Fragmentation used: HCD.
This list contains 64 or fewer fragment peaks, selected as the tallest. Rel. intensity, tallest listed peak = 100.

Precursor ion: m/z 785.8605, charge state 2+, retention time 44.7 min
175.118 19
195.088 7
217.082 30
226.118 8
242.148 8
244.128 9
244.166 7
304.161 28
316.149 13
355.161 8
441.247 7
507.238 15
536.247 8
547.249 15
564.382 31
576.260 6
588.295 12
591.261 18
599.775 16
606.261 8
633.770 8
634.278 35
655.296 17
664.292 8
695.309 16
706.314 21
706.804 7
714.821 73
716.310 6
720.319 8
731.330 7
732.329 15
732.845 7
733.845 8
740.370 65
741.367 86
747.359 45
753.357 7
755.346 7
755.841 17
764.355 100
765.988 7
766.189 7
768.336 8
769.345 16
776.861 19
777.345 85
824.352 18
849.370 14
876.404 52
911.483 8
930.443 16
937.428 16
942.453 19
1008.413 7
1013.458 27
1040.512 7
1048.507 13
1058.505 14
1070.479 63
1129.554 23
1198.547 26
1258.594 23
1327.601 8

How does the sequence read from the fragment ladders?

Precursor at m/z 785.8605 and 2+, hence neutral mass 1569.706 Da.

The y ladder begins at 19.018 (water plus a proton) and is read from the C-terminus:
y1 175.118: +156.100 = R
y2 304.161: +129.043 = E
y4 547.249: +243.088 = tentatively D + Q, or E + N, or G + W, order unknown
y5 634.278: +87.029 = S
y6 747.359: +113.081 = L/I
y7 876.404: +129.045 = E
y8 1013.458: +137.054 = H
y9 1070.479: +57.021 = G
y10 1198.547: +128.068 = Q
y11 1327.601: +129.054 = E
End of the y ladder to MH+: 243.11 = tentatively D + K, or G + W, order unknown

From the N-terminus, the b series, with one proton (1.007) as its origin:
b2 244.128: +243.121 = tentatively D + K, or G + W, or R + S, order unknown
b? 695.309: +451.181 = a gap that this step does not resolve
b? 824.352: +129.043 = E
b? 937.428: +113.076 = L/I

Reading, N- to C-terminus: <gap 243.121>EQGHELS<gap 243.088>ER (unresolved stretches are given as masses). L stands for leucine or isoleucine, which have the same mass.

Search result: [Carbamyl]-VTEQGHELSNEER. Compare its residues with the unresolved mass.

[Carbamyl]-VT accounts for the 243.121 gap (calc. 243.122).
NE accounts for the 243.088 gap (calc. 243.086).
Total: 1569.702 Da calculated, 1569.706 Da from the precursor.

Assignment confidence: very strong, 99%
Matched peaks: 175.118 y1, 195.088 int(GH), 226.118 b2-H2O, 244.128 b2, 304.161 y2, 355.161 b3-H2O, 507.238 y8++, 547.249 y4, 591.261 y10-NH3++, 599.775 y10++, 634.278 y5, 655.296 y11-H2O++, 664.292 y11++, 695.309 b6, 706.314 y12-NH3++, 714.821 y12++, 747.359 y6, 776.861 precursor-H2O++, 777.345 precursor-NH3++, 824.352 b7, 876.404 y7, 937.428 b8, 1013.458 y8, 1070.479 y9, 1198.547 y10, 1327.601 y11